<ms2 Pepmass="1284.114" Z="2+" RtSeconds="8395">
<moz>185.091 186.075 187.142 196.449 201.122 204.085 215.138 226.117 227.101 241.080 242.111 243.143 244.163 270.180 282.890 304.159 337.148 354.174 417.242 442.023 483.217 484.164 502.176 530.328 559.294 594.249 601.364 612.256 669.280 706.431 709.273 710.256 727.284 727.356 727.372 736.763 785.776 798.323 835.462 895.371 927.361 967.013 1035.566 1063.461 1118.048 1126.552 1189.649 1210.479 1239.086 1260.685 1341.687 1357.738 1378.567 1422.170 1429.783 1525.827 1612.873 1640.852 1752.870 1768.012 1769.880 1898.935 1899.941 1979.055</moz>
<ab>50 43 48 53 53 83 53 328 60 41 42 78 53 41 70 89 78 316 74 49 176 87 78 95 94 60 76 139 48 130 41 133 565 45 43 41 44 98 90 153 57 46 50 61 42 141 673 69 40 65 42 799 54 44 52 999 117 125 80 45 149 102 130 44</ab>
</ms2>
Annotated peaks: 201.122: SL internal, 226.117: PQ internal, 227.101: EP internal, 242.111: PGS internal, 304.159: y2, 354.174: PQQ internal, 417.242: y3, 483.217: EPQQ internal, 502.176: QEED internal, 530.328: y4, 601.364: y5, 612.256: PQQEE internal, 669.280: b6, 727.284: PQQEED internal, 798.323: b7, 835.462: y7, 927.361: b8, 1035.566: y9, 1118.048: y21-17^2, 1126.552: y21^2, 1189.649: y11, 1210.479: b11, 1260.685: y12, 1357.738: y13, 1378.567: b13, 1525.827: y15, 1640.852: y16, 1752.870: y17-17, 1769.880: y17, 1898.935: y18, 1899.941: y18 13C
Peptide call: DAEPQQEEDPAPAPGSLSFALLER
Confidence: 0.99
Modifications: none
Molecular formula: C111H171N29O41
Calculated monoisotopic mass: 2566.2187 Da
Intensity explained: 74%
Bond coverage: 14 of 23
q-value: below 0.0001
Protein: 2',3'-cyclic-nucleotide 3'-phosphodiesterase (cnp, A0A671XM69)
Position in protein: 330-353
Measured neutral mass: 2566.213 Da
Stretches of unproven order: D1-E3, P4-Q6, P10-A11, P14-G15, S16-L17, S18-F19, E23-R24

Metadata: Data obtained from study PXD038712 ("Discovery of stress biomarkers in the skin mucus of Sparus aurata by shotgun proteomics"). Sample organism: Sparus aurata. Sample conditions: material: skin mucus; treatment: hypoxia. Digested with trypsin. Measurements were performed with Q Exactive as the instrument.